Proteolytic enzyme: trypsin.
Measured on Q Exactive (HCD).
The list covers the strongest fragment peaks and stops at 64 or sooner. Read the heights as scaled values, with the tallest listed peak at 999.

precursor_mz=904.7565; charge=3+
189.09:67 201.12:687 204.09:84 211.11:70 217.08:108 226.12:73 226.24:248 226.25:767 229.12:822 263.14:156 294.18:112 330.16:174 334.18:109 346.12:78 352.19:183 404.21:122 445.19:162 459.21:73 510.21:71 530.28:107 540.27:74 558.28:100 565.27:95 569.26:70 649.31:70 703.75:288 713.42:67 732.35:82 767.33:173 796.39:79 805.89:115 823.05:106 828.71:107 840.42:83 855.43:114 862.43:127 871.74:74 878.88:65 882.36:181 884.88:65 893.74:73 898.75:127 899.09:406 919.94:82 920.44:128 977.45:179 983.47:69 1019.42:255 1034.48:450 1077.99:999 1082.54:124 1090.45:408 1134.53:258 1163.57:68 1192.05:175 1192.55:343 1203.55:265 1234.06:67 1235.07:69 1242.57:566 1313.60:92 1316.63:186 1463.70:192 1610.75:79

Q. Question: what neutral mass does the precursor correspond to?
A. 2711.248 Da, from (m/z − 1.00728) × 3.

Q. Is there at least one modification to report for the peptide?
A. None.

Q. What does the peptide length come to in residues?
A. Peptide length = 23 residues.

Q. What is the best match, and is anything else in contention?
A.
1. VETDLSNDDLFFLLAHDSDEFNR (confidence 99%)

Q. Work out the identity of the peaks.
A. y4 565.27 | y6 767.33 | y7 882.36 | y8 1019.42 | y8^2+ 510.21 | y9 1090.45 | y10 1203.55 | y11 1316.63 | y12 1463.70 | y12^2+ 732.35 | y13 1610.75 | y13^2+ 805.89 | y14^2+ 862.43 | y15^2+ 919.94 | y16^2+ 977.45 | y17^2+ 1034.48 | y18^2+ 1077.99 | y19^2+ 1134.53 | y20^2+ 1192.05 | y21^2+ 1242.57 | y21^3+ 828.71 | b2 229.12 | b3 330.16 | b4 445.19 | b5 558.28 | y21-NH3^2+ 1234.06 | b2-H2O 211.11 | b5-H2O 540.27 | a2 201.12 | a5 530.28 | prec-H2O^3+ 898.75 | prec-NH3^3+ 899.09 | TD-CO internal 189.09 | TD internal 217.08 | ETD internal 346.12 | ETDL internal 459.21 | y15^2+ M+1 920.44 | y20^2+ M+1 1192.55